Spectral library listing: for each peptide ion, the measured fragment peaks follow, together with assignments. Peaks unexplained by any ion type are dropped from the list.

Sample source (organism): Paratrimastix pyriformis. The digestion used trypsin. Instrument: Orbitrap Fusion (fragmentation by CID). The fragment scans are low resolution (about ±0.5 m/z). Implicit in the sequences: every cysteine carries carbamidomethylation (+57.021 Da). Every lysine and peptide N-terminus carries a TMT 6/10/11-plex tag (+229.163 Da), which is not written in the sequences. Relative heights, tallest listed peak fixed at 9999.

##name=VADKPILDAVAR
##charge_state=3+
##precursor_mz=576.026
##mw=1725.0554
175.14/479 (y(1))
229.12/288 (y(2)-NH3)
301.39/328 (a(1))
329.31/643 (b(1))
400.24/306 (b(2))
416.27/4985 (y(4))
417.29/597 (y(4) M+1)
436.79/1321 (b(4) 2+)
514.37/521 (y(5)-NH3)
515.31/5200 (b(3))
516.28/669 (b(3) M+1)
541.87/841 (b(6) 2+)
598.40/475 (b(7) 2+)
606.52/9999 (y(9) 2+)
644.28/332 (y(6))
655.95/9599 (b(8) 2+)
663.82/243 (y(10) 2+)
691.50/2729 (b(9) 2+)
699.47/1448 (y(11) 2+)
740.98/2263 (b(10) 2+)
776.67/2861 (b(11) 2+)
Reliability: 99%

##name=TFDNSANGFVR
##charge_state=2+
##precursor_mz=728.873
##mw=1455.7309
303.31/261 (a(1))
331.29/702 (b(1))
450.40/225 (a(2))
478.32/898 (y(4) or b(2))
592.33/492 (y(5))
593.28/8212 (b(3))
594.19/618 (b(3) M+1)
663.27/359 (y(6))
720.12/6049 (prec-H2O 2+)
750.33/496 (y(7))
794.37/540 (b(5))
864.56/9999 (y(8))
979.60/1828 (y(9) or b(7))
1036.46/840 (b(8))
1037.37/156 (b(8) M+1)
1126.52/1610 (y(10))
1127.47/423 (y(10) M+1)
1166.68/376 (b(9)-NH3)
1183.56/1033 (b(9))
1184.38/292 (b(9) M+1)
1282.77/1132 (b(10))
1283.68/209 (b(10) M+1)
Reliability: 99%

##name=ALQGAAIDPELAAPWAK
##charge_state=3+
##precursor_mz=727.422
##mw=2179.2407
365.82/2264 (y(4) 2+)
376.35/1136 (y(1))
377.26/193 (y(1) M+1)
401.28/342 (y(5) 2+)
447.30/1431 (y(2))
448.34/318 (y(2) M+1)
606.42/388 (y(9) 2+)
633.42/679 (y(3))
634.41/223 (y(3) M+1)
655.16/4433 (b(11) 2+)
670.44/207 (b(5))
681.45/201 (b(12)-H2O 2+)
690.68/9999 (b(12) 2+)
741.55/300 (b(6))
801.45/1146 (y(5))
802.61/627 (y(5) M+1)
854.56/1117 (b(7))
855.60/566 (b(7) M+1)
872.48/443 (y(6))
873.65/242 (y(6) M+1)
969.54/1282 (b(8))
970.55/897 (b(8) M+1)
1195.68/177 (b(10))
1450.94/662 (b(13))
Reliability: 99%

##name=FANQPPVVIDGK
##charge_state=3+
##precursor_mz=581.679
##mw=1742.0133
331.29/1033 (y(4) 2+)
376.27/741 (y(1))
380.84/845 (y(5) 2+)
433.27/3501 (y(2))
434.24/382 (y(2) M+1)
442.82/455 (b(6) 2+)
492.28/4072 (b(7) 2+)
527.47/5483 (y(8) 2+)
541.89/9999 (b(8) 2+)
548.28/5786 (y(3))
549.32/711 (y(3) M+1)
562.35/330 (b(3))
598.38/3557 (b(9) 2+)
643.41/341 (y(4)-H2O)
655.93/1283 (b(10) 2+)
661.44/3257 (y(4))
683.87/561 (y(11) 2+)
690.36/5302 (b(4))
760.40/1639 (y(5))
761.43/225 (y(5) M+1)
956.61/393 (y(7))
983.53/1326 (b(7))
984.50/341 (b(7) M+1)
1082.61/1005 (b(8))
1083.54/377 (b(8) M+1)
Reliability: 99%

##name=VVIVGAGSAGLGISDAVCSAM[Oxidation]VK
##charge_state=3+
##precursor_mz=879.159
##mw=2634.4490
376.34/9999 (y(1))
428.40/1209 (b(2))
475.31/6337 (y(2))
476.38/1775 (y(2) M+1)
541.26/3003 (b(3))
577.23/1755 (b(11) 2+)
606.36/2783 (b(12) 2+)
622.34/4589 (y(3))
623.37/1142 (y(3) M+1)
640.34/5029 (b(4))
641.42/1139 (b(4) M+1)
662.71/5073 (b(13) 2+)
693.31/2673 (y(4))
697.36/1609 (b(5))
706.06/2434 (b(14) 2+)
763.36/1754 (b(15) 2+ or y(5)-NH3)
768.66/3103 (b(6))
780.38/4436 (y(5))
781.44/2629 (y(5) M+1)
799.27/9574 (b(16) 2+)
825.45/1359 (b(7))
848.56/4040 (b(17) 2+)
912.48/1153 (b(8))
940.46/8251 (y(6))
941.60/3186 (y(6) M+1)
983.63/2229 (b(9))
1039.51/2308 (y(7))
1040.57/2827 (b(10))
1154.00/3652 (y(22) 2+)
1323.85/3391 (b(13))
1324.91/1714 (b(13) M+1)
1696.05/1894 (b(17))
Reliability: 99%

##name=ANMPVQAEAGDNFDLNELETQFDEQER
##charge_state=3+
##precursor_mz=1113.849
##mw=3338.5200
432.31/1345 (y(3))
546.24/2308 (b(3))
561.22/1174 (y(4))
676.26/3669 (y(5))
677.29/789 (y(5) M+1)
742.40/2937 (b(5))
743.36/852 (b(5) M+1)
788.09/3659 (b(13) 2+)
823.31/6225 (y(6))
824.39/2362 (y(6) M+1)
870.41/2469 (b(6))
941.55/2201 (b(7))
951.41/3049 (y(7))
952.57/1440 (y(7) M+1)
959.25/1481 (b(16) 2+)
1014.25/1171 (y(16) 2+)
1023.80/9999 (b(17) 2+)
1052.49/7275 (y(8))
1053.51/3745 (y(8) M+1)
1070.67/4409 (b(8))
1080.48/2014 (b(18) 2+)
1135.73/898 (y(19) 2+ or b(19)-H2O 2+)
1141.59/3300 (b(9))
1142.67/2101 (b(9) M+1)
1144.73/1376 (b(19) 2+)
1181.63/4831 (y(9) or b(10)-NH3)
1198.65/1334 (b(10))
1200.17/1271 (y(20) 2+)
1235.54/2798 (y(21) 2+)
1294.72/3913 (y(10))
1295.70/1391 (y(10) M+1)
1333.04/6093 (b(22) 2+)
1427.73/1079 (b(12))
1428.75/877 (b(12) M+1)
1537.80/1254 (y(12))
1538.75/969 (y(12) M+1)
1574.77/1955 (b(13))
1575.82/831 (b(13) M+1)
1583.61/1134 (b(26) 2+)
1765.88/814 (y(14))
Reliability: 99%